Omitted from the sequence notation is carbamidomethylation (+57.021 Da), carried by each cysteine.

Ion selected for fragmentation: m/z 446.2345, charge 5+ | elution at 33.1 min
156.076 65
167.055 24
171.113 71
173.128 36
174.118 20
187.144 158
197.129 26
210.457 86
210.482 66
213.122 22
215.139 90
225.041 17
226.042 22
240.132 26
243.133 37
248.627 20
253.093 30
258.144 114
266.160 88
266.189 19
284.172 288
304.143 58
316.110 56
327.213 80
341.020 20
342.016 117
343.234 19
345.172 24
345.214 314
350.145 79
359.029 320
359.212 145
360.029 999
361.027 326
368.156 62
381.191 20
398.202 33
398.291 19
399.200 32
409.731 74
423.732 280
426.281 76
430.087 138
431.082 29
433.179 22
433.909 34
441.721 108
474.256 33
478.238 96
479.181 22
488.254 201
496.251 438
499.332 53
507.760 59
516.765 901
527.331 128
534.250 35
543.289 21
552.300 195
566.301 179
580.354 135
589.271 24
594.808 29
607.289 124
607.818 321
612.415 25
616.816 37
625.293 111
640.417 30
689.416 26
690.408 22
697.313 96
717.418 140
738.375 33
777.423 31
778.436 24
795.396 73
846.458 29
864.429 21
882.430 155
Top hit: AVRVPGHEEGVTISGLEPDHK
Match probability: 99%
Competing matches: none
Modified residues: none; Precursor error: -1.4 ppm; Explained intensity: 57%; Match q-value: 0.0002; Organism: Homo sapiens; Order taken from the database: A1-V2, P5-G6, H20-K21
Marked peaks: 171.113: b2; 187.144: int(TI-CO); 197.129: int(VP); 215.139: int(TI); 240.132: int(GVT-H2O); 243.133: int(LE); 248.627: y4++; 253.093: int(DH); 258.144: int(GVT); 266.160: y2-H2O; 284.172: y2; 304.143: y5-H2O++; 327.213: b3; 350.145: int(PDH); 359.212: b7++; 381.191: y3-H2O; 398.202: y7++; 399.200: y3; 423.732: b8++; 426.281: b4; 441.721: y8++; 478.238: y4-H2O; 488.254: b9++; 496.251: y4; 507.760: b10-H2O++; 516.765: b10++; 566.301: b11++; 580.354: b6; 607.289: y5-H2O; 607.818: b12-H2O++; 616.816: b12++; 625.293: y5; 689.416: a7; 717.418: b7; 738.375: y6; 795.396: y7; 846.458: b8; 864.429: y8-H2O; 882.430: y8

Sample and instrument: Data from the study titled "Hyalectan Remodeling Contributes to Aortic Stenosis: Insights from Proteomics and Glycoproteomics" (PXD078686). The sample derives from Homo sapiens. Conditions of this sample: material: aortic valve leaflet; extract: 4 M guanidine hydrochloride extract (core matrisome), deglycosylated. The sample was digested using trypsin. Mass spectrometer: Q Exactive HF. Fragmentation method: HCD.